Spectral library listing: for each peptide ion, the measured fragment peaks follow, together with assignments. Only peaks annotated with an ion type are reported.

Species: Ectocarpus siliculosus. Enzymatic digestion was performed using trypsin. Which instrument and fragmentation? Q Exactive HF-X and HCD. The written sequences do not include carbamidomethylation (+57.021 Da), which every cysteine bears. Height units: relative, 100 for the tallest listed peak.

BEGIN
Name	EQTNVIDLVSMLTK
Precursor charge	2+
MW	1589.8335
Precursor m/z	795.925
(129.102;46) = y1-H2O
(147.113;18) = y1
(216.099;45) = internal TN
(240.098;80) = b2-H2O
(241.082;17) = b2-NH3
(248.161;20) = y2
(258.109;43) = b2
(315.167;18) = internal TNV
(341.145;20) = b3-H2O
(361.245;19) = y3
(455.189;22) = b4-H2O
(554.255;65) = b5-H2O
(572.265;17) = b5
(579.319;47) = y5
(678.386;26) = y6
(791.465;28) = y7
(906.498;86) = y8
(1019.580;100) = y9
(1118.637;26) = y10
(1232.680;29) = y11
(1333.727;28) = y12
END
Est. probability: 99%

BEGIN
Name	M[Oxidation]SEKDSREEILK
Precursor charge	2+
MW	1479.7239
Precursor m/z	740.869
(129.102;24) = y1-H2O
(130.086;6) = y1-NH3
(147.113;19) = y1
(235.074;5) = b2
(260.197;16) = y2
(364.118;5) = b3
(554.731;11) = b9^2
(607.241;6) = b5
(611.275;22) = b10^2
(667.818;19) = b11^2
(676.268;10) = b6-H2O
(708.870;100) = precursor-CH4SO^2
(731.864;13) = precursor-H2O^2
(732.364;18) = precursor-NH3^2
(874.500;9) = y7
(1157.538;5) = b10-CH4SO
(1221.534;10) = b10
(1334.627;7) = b11
END
Est. probability: 99%

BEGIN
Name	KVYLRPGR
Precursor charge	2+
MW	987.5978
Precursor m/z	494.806
(70.066;17) = P immonium
(72.082;8) = V immonium
(84.082;99) = K-NH3 immonium
(86.097;7) = L/I immonium
(101.108;17) = a1
(112.087;15) = R-NH3 immonium
(136.076;22) = Y immonium
(157.109;12) = y1-H2O
(175.120;34) = y1
(200.176;8) = a2
(210.161;9) = b2-H2O
(228.172;17) = b2
(312.167;11) = y3-NH3
(329.194;49) = y3
(381.225;44) = y6^2
(430.762;29) = y7^2
(485.797;10) = precursor-H2O^2
(486.295;100) = precursor-NH3^2
(581.352;12) = y5-NH3
(598.378;11) = y5
(660.422;18) = b5
(744.414;44) = y6-NH3
(761.444;32) = y6
(814.485;9) = b7
(843.486;15) = y7-NH3
(860.509;10) = y7
END
Est. probability: 99%

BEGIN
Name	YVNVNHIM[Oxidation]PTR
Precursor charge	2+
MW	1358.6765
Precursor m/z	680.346
(110.072;9) = H immonium
(136.076;81) = Y immonium
(175.119;24) = y1
(186.124;20) = internal VN-CO
(214.119;19) = internal VN
(235.145;100) = a2
(263.139;44) = b2
(373.220;43) = y3
(377.183;69) = b3
(442.723;10) = y7^2
(456.258;25) = y4-CH4SO
(492.259;10) = y8^2
(517.283;30) = y9-CH4SO^2
(520.255;28) = y4
(540.771;13) = y9-NH3^2
(549.281;44) = y9^2
(569.341;19) = y5-CH4SO
(598.813;12) = y10^2
(633.341;22) = y5
(648.347;68) = precursor-CH4SO^2
(671.833;22) = precursor-NH3^2
(699.356;10) = a6
(706.401;24) = y6-CH4SO
(727.349;16) = b6
(770.399;23) = y6
(820.443;48) = y7-CH4SO
(840.435;12) = b7
(884.442;40) = y7
(919.513;17) = y8-CH4SO
(987.477;9) = b8
(1033.555;36) = y9-CH4SO
(1097.551;24) = y9
END
Est. probability: 99%

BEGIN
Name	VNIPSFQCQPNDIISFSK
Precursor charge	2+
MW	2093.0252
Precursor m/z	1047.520
(147.113;10) = y1
(185.092;10) = internal PS
(197.092;8) = b2-NH3
(214.119;100) = b2
(234.145;22) = y2
(314.150;8) = internal PSF-H2O
(327.202;13) = b3
(332.161;8) = internal PSF
(381.211;14) = y3
(460.218;21) = internal PSFQ
(468.245;42) = y4
(581.333;21) = y5
(620.250;9) = internal PSFQC
(694.408;11) = y6
(748.309;17) = internal PSFQCQ
(786.411;8) = b7
(875.911;19) = y15-NH3^2
(884.421;88) = y15^2
(940.972;16) = y16^2
(1020.536;84) = y9
(1131.560;12) = y10-NH3
(1148.579;10) = y10
(1308.631;36) = y11
(1419.638;13) = y12-NH3
(1583.736;7) = y13
(1670.781;8) = y14
(1767.837;51) = y15
END
Est. probability: 99%